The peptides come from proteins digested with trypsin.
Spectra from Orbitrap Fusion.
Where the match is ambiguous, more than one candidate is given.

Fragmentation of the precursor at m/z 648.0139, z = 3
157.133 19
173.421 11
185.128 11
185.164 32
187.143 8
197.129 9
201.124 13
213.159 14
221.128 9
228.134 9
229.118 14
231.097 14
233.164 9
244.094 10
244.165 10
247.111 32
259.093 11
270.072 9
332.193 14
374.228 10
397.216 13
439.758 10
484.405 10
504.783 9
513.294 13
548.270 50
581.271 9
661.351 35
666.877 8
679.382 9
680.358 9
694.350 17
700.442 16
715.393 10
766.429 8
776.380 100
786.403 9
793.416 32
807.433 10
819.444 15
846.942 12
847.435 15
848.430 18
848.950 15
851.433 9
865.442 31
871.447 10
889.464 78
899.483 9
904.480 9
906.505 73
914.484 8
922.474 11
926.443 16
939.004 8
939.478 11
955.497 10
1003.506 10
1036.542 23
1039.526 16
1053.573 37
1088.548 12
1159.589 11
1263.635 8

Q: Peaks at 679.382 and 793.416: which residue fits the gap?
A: The two peaks differ by 114.034; this matches asparagine (N), residue mass 114.043.

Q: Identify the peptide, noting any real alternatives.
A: VLSEHLNLFIDLSENAK - 99%

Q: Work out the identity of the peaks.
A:
185.164	a2
201.124	y2-NH3
213.159	b2
228.134	LN internal
229.118	ID internal
244.094	EN internal
332.193	y3
397.216	b7++
548.270	y5
661.351	y6
679.382	b6
680.358	y12-NH3++
776.380	y7
793.416	b7
865.442	y15++
871.447	y8-H2O
889.464	y8
906.505	b8
1036.542	y9
1053.573	b9

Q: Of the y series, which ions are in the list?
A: y3, y5, y6, y7, y8, y9 and y15.